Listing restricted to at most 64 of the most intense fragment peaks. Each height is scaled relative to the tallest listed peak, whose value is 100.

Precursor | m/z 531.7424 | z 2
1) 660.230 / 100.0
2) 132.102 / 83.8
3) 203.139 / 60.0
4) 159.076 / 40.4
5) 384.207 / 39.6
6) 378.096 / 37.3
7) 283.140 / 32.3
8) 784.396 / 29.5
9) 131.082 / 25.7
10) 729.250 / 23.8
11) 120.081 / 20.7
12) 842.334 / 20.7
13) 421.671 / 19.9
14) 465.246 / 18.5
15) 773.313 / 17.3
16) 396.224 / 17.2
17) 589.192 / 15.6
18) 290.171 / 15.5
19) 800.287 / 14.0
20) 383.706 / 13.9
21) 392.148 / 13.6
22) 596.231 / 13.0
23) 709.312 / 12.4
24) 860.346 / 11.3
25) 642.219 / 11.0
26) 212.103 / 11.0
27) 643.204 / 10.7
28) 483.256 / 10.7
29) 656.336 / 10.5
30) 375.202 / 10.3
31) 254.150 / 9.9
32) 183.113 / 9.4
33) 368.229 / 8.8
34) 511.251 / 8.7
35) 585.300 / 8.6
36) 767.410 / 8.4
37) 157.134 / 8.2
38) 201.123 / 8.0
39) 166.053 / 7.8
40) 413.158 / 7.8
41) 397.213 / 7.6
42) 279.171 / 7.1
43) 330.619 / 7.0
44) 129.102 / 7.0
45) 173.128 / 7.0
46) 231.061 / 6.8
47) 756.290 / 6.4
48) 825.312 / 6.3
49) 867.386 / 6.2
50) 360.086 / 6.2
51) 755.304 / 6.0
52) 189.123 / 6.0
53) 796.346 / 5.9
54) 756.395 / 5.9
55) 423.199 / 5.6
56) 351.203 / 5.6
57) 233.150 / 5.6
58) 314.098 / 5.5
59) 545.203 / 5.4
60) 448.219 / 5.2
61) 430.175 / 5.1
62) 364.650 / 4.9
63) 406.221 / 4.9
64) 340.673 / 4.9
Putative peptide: DDM[Oxidation]PNALSAL [0.99]
Modified residues: oxidation on M3
Molecular formula: C43H71N11O18S
Calculated monoisotopic mass: 1061.4699 Da
Precursor error: +0.3 ppm
Share of listed intensity explained: 62%
Bonds covered: 7 of 9
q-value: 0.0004
Protein match: Hemoglobin subunit alpha (HBA1, P69905)
Protein positions: 75-84
Organism: Homo sapiens
Precursor neutral mass: 1061.470 Da
Residues whose order the peaks leave open: P4-N5
Explained peaks:
660.230 b6
132.102 y1
203.139 y2
159.076 int SA
378.096 b3
283.140 int PNA
131.082 int SA-CO
842.334 b8-H2O
773.313 b7
396.224 int PNAL
589.192 b5
290.171 y3
596.231 b6-CH4SO
709.312 b7-CH4SO
860.346 b8
642.219 b6-H2O
212.103 int PN
643.204 b6-NH3
483.256 int PNALS
183.113 int LS-H2O
201.123 int LS
173.128 int LS-CO
231.061 b2
756.290 b7-NH3
867.386 b9-CH4SO
360.086 b3-H2O
755.304 b7-H2O
796.346 b8-CH4SO
314.098 b3-CH4SO
430.175 int M[Oxidation]PNA

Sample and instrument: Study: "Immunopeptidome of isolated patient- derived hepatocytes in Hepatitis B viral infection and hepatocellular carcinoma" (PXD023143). Species of origin: Homo sapiens. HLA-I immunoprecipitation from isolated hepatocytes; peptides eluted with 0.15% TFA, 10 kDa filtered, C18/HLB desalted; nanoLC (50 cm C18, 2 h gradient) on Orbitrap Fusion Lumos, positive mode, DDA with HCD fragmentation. Recorded for this sample: extract: HLA-I bound peptides (immunoprecipitation). No protease digestion was performed before the peptides were measured. Spectra from Orbitrap Fusion Lumos, fragmentation method HCD.